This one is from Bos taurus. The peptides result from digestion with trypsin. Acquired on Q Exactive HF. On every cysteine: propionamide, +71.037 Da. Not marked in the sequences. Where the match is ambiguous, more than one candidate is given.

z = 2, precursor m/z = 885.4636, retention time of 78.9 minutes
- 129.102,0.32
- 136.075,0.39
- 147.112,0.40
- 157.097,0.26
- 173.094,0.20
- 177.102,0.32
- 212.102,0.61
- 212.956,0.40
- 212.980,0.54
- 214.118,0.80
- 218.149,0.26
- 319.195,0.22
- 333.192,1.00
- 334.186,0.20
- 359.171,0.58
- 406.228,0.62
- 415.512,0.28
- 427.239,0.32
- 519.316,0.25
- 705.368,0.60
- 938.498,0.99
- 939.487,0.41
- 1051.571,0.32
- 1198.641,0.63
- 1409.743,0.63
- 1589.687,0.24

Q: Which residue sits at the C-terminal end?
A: The residue is lysine (K).

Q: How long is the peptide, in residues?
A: Residue count: 17.

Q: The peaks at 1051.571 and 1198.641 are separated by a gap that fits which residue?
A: The gap comes to 147.070. The residue that fits is phenylalanine (F), residue mass 147.068.

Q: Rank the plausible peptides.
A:
1. VGGFPNFLSNAFISTAK, probability 99%

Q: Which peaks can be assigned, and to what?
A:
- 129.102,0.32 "a2+"
- 136.075,0.39 "?"
- 147.112,0.40 "y1+"
- 157.097,0.26 "b2+"
- 173.094,0.20 "?"
- 177.102,0.32 "?"
- 212.102,0.61 "int PN"
- 212.956,0.40 "?"
- 212.980,0.54 "?"
- 214.118,0.80 "b3+"
- 218.149,0.26 "y2+"
- 319.195,0.22 "y3+"
- 333.192,1.00 "?"
- 334.186,0.20 "?"
- 359.171,0.58 "int FPN"
- 406.228,0.62 "y4+"
- 415.512,0.28 "?"
- 427.239,0.32 "?"
- 519.316,0.25 "y5+"
- 705.368,0.60 "y13++"
- 938.498,0.99 "y9+"
- 939.487,0.41 "?"
- 1051.571,0.32 "y10+"
- 1198.641,0.63 "y11+"
- 1409.743,0.63 "y13+"
- 1589.687,0.24 "?"